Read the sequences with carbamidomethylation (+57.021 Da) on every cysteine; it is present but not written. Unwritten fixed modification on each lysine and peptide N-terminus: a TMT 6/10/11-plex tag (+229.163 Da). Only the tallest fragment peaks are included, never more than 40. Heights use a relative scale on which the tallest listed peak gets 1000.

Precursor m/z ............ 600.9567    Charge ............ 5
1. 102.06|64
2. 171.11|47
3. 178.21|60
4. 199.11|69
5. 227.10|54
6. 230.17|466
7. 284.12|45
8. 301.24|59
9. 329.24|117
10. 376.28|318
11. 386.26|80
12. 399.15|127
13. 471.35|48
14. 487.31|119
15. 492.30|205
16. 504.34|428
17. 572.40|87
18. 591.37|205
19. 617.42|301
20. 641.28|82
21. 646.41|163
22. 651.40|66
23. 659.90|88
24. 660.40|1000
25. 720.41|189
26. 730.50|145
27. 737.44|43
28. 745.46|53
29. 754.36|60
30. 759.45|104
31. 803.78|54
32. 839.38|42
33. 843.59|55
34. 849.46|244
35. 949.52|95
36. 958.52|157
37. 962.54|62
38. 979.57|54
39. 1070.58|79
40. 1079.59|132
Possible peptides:
#1 VYVEELKPTPEGDLEILLQK (confident)
Modified residues: only the fixed ones; Calculated monoisotopic mass: 2999.7403 Da; Precursor error: +2.3 ppm; Bond coverage: 14 of 19; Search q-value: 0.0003; Organism: Bos taurus; Order not shown by the fragments: P8-T9, P10-D13, L14-E15
Fragment matches:
1. 102.06|64 = Imm-E
2. 171.11|47 = int(PT-CO)
3. 178.21|60 = ?
4. 199.11|69 = int(PT)
5. 227.10|54 = int(PE)
6. 230.17|466 = intact tag
7. 284.12|45 = int(PEG)
8. 301.24|59 = a_1
9. 329.24|117 = b_1
10. 376.28|318 = y_1
11. 386.26|80 = ?
12. 399.15|127 = int(PEGD)
13. 471.35|48 = int(LK)
14. 487.31|119 = y_2-NH3
15. 492.30|205 = b_2
16. 504.34|428 = y_2
17. 572.40|87 = ?
18. 591.37|205 = b_3
19. 617.42|301 = y_3
20. 641.28|82 = int(PEGDLE)
21. 646.41|163 = ?
22. 651.40|66 = b_7-H2O++
23. 659.90|88 = ?
24. 660.40|1000 = b_7++
25. 720.41|189 = b_4
26. 730.50|145 = y_4
27. 737.44|43 = ?
28. 745.46|53 = ?
29. 754.36|60 = ?
30. 759.45|104 = b_9++
31. 803.78|54 = ?
32. 839.38|42 = ?
33. 843.59|55 = y_5
34. 849.46|244 = b_5
35. 949.52|95 = b_13-H2O++
36. 958.52|157 = b_13++
37. 962.54|62 = b_6
38. 979.57|54 = ?
39. 1070.58|79 = b_15-H2O++
40. 1079.59|132 = b_15++

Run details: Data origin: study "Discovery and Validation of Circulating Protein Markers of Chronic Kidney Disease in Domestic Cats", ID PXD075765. In terms of species, the sample is from Felis catus. Automated serum protein digestion on a liquid handler; nano RP-LC (C18, 50 cm, 180 min) on Orbitrap Fusion Lumos, positive DDA with HCD; cohort 2 used Vanquish Neo and FAIMS Pro (CV -45/-60/-75 V). Cleavage enzyme: trypsin. MS used: Orbitrap Fusion Lumos.